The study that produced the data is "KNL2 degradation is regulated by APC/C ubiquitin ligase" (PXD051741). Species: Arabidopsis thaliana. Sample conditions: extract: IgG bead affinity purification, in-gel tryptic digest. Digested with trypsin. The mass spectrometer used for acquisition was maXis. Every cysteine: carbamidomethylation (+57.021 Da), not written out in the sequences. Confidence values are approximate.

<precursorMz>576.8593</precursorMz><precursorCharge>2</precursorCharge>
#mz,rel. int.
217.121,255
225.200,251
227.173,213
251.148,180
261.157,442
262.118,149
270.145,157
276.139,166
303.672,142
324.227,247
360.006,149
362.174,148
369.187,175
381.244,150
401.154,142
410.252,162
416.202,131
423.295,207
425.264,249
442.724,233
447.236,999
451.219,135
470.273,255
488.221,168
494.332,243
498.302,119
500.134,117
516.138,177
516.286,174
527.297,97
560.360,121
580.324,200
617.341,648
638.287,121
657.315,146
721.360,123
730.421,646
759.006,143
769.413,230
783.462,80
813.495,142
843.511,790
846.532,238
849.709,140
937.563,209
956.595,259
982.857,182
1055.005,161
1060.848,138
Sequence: VPLILGIWGGK
ID confidence: 99%
Competing matches: n/a
Mods: none
Formula: C57H93N13O12
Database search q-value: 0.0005
Measured neutral mass: 1151.704 Da
Order not shown by the fragments: V1-P2, G6-I7, G9-K11
Fragment ions: y(3) 261.157, int(PLI) 324.227, b(4) 423.295, y(4) 447.236, int(LGIW) 470.273, int(PLILG) 494.332, y(6) 617.341, y(7) 730.421, y(8) 843.511, y(9) 956.595